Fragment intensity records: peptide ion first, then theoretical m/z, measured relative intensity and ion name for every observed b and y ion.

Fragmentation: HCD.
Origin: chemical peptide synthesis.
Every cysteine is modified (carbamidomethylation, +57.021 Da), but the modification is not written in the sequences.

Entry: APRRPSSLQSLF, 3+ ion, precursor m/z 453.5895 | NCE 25
166.086/360 y1+
279.170/19 y2+
376.712/7 b7++
433.254/38 b8++
481.299/2 b4+
497.283/155 b9++
540.799/818 b10++
597.341/1000 b11++

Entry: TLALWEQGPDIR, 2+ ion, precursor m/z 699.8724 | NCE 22
215.139/500 b2+
286.176/1000 b3+
288.203/222 y2+
399.260/487 b4+
500.283/303 y4+
557.304/677 y5+
585.340/198 b5+
592.807/574 y10++
649.349/269 y11++
685.363/521 y6+
814.405/814 y7+
842.441/187 b7+
899.462/162 b8+
1000.485/764 y8+
1113.569/194 y9+
1184.606/316 y10+

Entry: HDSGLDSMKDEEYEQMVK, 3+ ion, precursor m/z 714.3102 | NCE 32
147.113/560 y1+
246.181/400 y2+
253.093/1000 b2+
340.125/93 b3+
377.222/198 y3+
397.147/66 b4+
422.169/51 b8++
505.280/194 y4+
510.231/243 b5+
543.730/298 b10++
608.251/117 b11++
625.258/650 b6+
634.323/193 y5+
649.800/264 y10++
672.772/218 b12++
712.290/478 b7+
715.321/779 y11++
754.304/155 b13++
758.837/176 y12++
797.386/333 y6+
816.350/98 y13++
818.825/220 b14++
843.330/421 b8+
882.854/241 b15++
901.403/44 y15++
926.429/179 y7+
944.919/260 y16++
948.375/94 b16++
971.425/65 b9+
1002.432/266 y17++
1055.471/243 y8+
1170.498/508 y9+
1298.593/194 y10+
1344.537/30 b12+

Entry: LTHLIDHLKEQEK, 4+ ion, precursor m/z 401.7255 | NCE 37
147.113/1000 y1+
215.139/328 b2+
276.155/324 y2+
304.503/32 y7+++
331.179/93 y5++
352.198/937 b3+
387.721/76 y6++
404.214/234 y3+
456.251/420 y7++
463.921/119 y11+++
465.282/186 b4+
472.272/38 b8++
513.764/268 y8++
533.257/683 y4+
570.306/204 y9++
626.848/167 y10++
661.352/908 y5+
693.393/36 b6+
729.391/119 b12++
774.436/482 y6+
830.452/40 b7+
911.495/117 y7+
1026.521/142 y8+

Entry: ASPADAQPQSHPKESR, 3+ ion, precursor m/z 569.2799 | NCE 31
159.076/195 b2+
262.151/193 y2+
327.166/59 b4+
533.275/956 y9++
616.341/313 y5+
632.823/382 y11++
690.337/1000 y12++
725.855/893 y13++
753.400/45 y6+
774.382/654 y14++
840.432/65 y7+
1065.544/267 y9+

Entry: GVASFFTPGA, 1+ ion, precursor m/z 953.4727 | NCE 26
157.097/35 b2+
228.134/70 b3+
244.129/960 y3+
315.166/92 b4+
345.177/783 y4+
462.235/137 b5+
492.245/122 y5+
609.303/197 b6+
639.314/173 y6+
710.351/1000 b7+
726.346/44 y7+
807.404/32 b8+
864.425/44 b9+

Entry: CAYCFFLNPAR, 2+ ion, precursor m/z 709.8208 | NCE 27
175.119/82 y1+
232.075/674 b2+
246.156/27 y2+
343.209/492 y3+
395.138/586 b3+
457.252/413 y4+
512.755/44 y8++
555.169/126 b4+
570.336/392 y5+
594.287/75 y9++
702.237/54 b5+
717.404/662 y6+
849.306/62 b6+
864.473/903 y7+
962.390/34 b7+
1024.503/1000 y8+
1076.433/20 b8+
1187.567/886 y9+
1244.523/13 b10+
1258.604/74 y10+

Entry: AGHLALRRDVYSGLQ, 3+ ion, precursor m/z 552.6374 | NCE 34
129.066/14 b2+
147.076/563 y1+
260.160/39 y2+
266.125/89 b3+
317.182/2 y3+
379.209/29 b4+
438.270/12 b8++
450.246/17 b5+
495.783/190 b9++
545.317/27 b10++
563.330/7 b6+
603.833/6 y10++
626.849/43 b11++
639.352/31 y11++
670.365/74 b12++
695.894/53 y12++
698.876/1000 b13++
719.431/8 b7+
755.418/262 b14++
764.423/41 y13++
792.934/9 y14++
990.559/3 b9+
1396.744/5 b13+

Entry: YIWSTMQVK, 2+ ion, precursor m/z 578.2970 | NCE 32
147.113/47 y1+
246.181/55 y2+
277.155/189 b2+
374.240/87 y3+
440.223/24 y7++
463.234/17 b3+
496.765/3 y8++
505.280/87 y4+
550.266/16 b4+
606.328/144 y5+
693.360/385 y6+
879.439/1000 y7+
992.523/56 y8+

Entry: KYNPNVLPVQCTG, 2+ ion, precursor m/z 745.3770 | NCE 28
177.087/150 y2+
292.166/18 b2+
337.118/300 y3+
406.208/103 b3+
415.232/42 b7++
463.758/85 b8++
465.176/147 y4+
513.293/29 b9++
564.245/17 y5+
577.322/47 b10++
617.304/46 b5+
657.337/85 b11++
661.297/702 y6+
707.861/24 b12++
716.373/386 b6+
774.381/312 y7+
829.457/1000 b7+
926.509/29 b8+
1025.578/320 b9+
1084.546/35 y10+
1153.636/244 b10+
1313.667/37 b11+